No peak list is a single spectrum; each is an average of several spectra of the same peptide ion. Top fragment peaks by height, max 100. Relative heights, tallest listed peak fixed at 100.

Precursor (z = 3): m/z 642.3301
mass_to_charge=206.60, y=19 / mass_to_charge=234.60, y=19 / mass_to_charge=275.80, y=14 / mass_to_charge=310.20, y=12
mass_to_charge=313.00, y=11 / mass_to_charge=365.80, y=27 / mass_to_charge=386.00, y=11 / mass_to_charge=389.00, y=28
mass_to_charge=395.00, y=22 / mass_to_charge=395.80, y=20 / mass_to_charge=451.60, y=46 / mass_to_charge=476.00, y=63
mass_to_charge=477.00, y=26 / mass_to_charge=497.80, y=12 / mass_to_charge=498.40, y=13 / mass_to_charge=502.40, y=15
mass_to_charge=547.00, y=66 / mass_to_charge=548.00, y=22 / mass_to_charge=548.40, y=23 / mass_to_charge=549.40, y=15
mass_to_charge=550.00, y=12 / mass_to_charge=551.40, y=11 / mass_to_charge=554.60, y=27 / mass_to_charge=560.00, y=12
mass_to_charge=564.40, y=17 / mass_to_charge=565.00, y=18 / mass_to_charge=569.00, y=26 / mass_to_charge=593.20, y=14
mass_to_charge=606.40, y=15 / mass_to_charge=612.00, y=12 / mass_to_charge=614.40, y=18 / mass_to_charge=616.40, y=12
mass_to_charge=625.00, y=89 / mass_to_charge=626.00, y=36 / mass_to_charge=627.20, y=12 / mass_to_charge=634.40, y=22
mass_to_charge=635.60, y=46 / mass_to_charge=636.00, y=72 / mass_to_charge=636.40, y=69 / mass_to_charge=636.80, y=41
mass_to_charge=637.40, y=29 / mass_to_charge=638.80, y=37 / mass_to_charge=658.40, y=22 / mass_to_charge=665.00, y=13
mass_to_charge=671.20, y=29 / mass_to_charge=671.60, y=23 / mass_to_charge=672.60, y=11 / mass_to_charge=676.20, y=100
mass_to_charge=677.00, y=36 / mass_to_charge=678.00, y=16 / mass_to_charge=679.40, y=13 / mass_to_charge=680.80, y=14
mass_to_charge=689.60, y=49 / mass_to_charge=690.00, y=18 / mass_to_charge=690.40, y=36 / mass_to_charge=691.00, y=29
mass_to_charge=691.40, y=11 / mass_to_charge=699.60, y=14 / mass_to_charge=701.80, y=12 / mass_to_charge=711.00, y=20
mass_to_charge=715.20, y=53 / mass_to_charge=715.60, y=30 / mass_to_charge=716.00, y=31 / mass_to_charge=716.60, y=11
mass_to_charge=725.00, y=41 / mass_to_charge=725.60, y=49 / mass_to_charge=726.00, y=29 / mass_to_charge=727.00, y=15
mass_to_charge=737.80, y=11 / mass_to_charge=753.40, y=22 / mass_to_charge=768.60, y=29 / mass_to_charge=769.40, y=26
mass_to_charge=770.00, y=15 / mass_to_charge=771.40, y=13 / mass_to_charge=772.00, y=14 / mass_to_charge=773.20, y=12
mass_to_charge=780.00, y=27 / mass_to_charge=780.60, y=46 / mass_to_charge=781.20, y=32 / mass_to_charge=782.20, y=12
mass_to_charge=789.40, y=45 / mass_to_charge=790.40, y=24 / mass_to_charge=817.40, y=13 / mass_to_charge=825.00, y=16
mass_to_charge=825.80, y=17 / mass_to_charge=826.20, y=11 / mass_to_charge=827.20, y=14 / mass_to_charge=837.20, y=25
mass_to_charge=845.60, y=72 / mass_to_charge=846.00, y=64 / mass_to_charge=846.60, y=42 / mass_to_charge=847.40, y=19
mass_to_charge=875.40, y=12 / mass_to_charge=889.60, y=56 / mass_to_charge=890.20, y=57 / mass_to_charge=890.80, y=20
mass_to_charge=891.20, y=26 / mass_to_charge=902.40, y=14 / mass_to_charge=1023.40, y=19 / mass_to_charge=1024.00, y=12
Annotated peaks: 275.80 (y2) | 389.00 (y3) | 451.60 (y8^2) | 476.00 (y4) | 477.00 (y4 13C) | 547.00 (y5) | 548.00 (y5 13C) | 550.00 (y10^2) | 625.00 (b11^2) | 636.40 (precursor-H2O^3) | 676.20 (y6) | 689.60 (b12^2) | 715.20 (y13^2) | 725.60 (b13^2) | 780.60 (y14^2) | 789.40 (y7) | 790.40 (y7 13C) | 827.20 (b7) | 845.60 (y15^2) | 890.20 (b16^2) | 902.40 (y8) | 1023.40 (b9)
Sequence: SFMMSDKPVLLEASLEK - 0.99
Molecular formula: C85H141N19O27S2 | Calculated mass: 1923.9686 Da | Stretches of unproven order: S1-F2, S5-K7, P8-V9

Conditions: The sample under study is from Danio rerio. Precursor fragmentation: CID. MS2 resolution: low (0.5 m/z tolerance).